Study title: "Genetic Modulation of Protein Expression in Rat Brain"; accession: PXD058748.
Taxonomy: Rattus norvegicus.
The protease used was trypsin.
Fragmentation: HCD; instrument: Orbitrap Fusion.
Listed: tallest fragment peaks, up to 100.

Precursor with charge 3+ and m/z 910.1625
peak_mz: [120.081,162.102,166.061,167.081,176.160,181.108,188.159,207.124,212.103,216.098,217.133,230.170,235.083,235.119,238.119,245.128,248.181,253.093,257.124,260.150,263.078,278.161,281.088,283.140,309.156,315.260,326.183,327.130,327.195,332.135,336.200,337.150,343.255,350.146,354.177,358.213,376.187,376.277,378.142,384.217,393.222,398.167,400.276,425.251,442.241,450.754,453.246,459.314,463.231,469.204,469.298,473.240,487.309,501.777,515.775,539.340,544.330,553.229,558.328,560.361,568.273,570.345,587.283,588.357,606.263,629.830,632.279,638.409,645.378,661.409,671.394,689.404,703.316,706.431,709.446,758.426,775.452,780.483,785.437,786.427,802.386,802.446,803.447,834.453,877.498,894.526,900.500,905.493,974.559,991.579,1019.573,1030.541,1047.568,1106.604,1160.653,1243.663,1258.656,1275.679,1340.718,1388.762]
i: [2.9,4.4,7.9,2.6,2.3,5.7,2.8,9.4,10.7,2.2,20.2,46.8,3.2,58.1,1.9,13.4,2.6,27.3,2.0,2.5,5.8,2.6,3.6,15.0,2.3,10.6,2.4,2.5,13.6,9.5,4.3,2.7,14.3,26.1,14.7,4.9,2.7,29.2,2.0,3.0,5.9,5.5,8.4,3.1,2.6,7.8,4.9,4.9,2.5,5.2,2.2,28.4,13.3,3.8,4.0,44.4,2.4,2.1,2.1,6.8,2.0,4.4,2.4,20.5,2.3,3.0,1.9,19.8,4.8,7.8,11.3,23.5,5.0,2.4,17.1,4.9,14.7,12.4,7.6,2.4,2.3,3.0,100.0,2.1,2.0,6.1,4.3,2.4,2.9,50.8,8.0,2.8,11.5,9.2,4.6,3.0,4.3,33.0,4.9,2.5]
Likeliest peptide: [TMT6plex]-IGSTTNPFLDIPHDPNAAVYK[TMT6plex], 99%
Mods: a TMT 6/10/11-plex tag on the N-terminus and a TMT 6/10/11-plex tag on K21
Monoisotopic mass: 2727.4638 Da
Matched intensity: 84%
Organism: Rattus norvegicus
Precursor neutral mass: 2727.466 Da
Assigned peaks: 120.081 -> Imm-F, 207.124 -> PH-28 internal, 212.103 -> NP internal, 216.098 -> TN internal, 217.133 -> PF-28 internal, 230.170 -> whole tag, 235.119 -> PH internal, 245.128 -> PF internal, 253.093 -> HD internal, 257.124 -> NAA internal, 283.140 -> PNA internal, 315.260 -> a1, 327.130 -> DPN internal, 343.255 -> b1, 350.146 -> PHD internal, 354.177 -> PNAA internal, 358.213 -> PFL internal, 376.187 -> FLD internal, 376.277 -> y1, 398.167 -> DPNA internal, 400.276 -> b2, 453.246 -> PNAAV internal, 459.314 -> a3, 463.231 -> DIPH internal, 469.298 -> b3-18, 473.240 -> PFLD internal, 487.309 -> b3, 539.340 -> y2, 560.361 -> a4, 570.345 -> b4-18, 588.357 -> b4, 632.279 -> PHDPNA internal, 638.409 -> y3, 661.409 -> a5, 671.394 -> b5-18, 689.404 -> b5, 709.446 -> y4, 775.452 -> a6, 780.483 -> y5, 785.437 -> b6-18, 786.427 -> b6-17, 803.447 -> b6, 877.498 -> y6-17, 894.526 -> y6, 900.500 -> b7, 974.559 -> y7-17, 991.579 -> y7, 1019.573 -> a8, 1030.541 -> b8-17, 1047.568 -> b8, 1106.604 -> y8, 1160.653 -> b9, 1243.663 -> y9, 1258.656 -> b10-17, 1275.679 -> b10, 1340.718 -> y10, 1388.762 -> b11